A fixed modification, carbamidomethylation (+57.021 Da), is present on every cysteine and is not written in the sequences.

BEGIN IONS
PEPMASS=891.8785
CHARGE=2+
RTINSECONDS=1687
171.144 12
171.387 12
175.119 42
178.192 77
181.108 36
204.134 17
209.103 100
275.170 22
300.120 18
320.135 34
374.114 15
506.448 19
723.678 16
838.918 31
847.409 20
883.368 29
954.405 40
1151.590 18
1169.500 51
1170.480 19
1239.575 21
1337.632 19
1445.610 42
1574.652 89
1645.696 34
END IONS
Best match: HAEFESQCAQYAADR - strong
Modifications: only the fixed ones
Chemical formula: C74H107N23O27S
Precursor error: -0.2 ppm
Share of listed intensity explained: 60%
Backbone bonds with an ion: 6 of 14
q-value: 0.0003
Source protein: Neurobeachin (NBEA, Q8NFP9)
Protein positions: 2000-2014
Measured neutral mass: 1781.742 Da
Order taken from the database: F4-E5, S6-Q7, C8-D14
Fragment assignments:
175.119: y1+
181.108: a2+
209.103: b2+
320.135: b3-H2O+
883.368: parent-NH3++
954.405: y8+
1169.500: y10+
1445.610: y12+
1574.652: y13+
1645.696: y14+

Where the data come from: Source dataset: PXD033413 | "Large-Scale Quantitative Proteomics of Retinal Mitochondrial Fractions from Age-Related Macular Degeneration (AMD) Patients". The sample was obtained from Homo sapiens. The sample: material: retinal pigment epithelium, organelle-enriched fraction; clinical group: no AMD (Minnesota Grading System stage 1). Digestion enzyme: trypsin. Instrument = Orbitrap Fusion Lumos.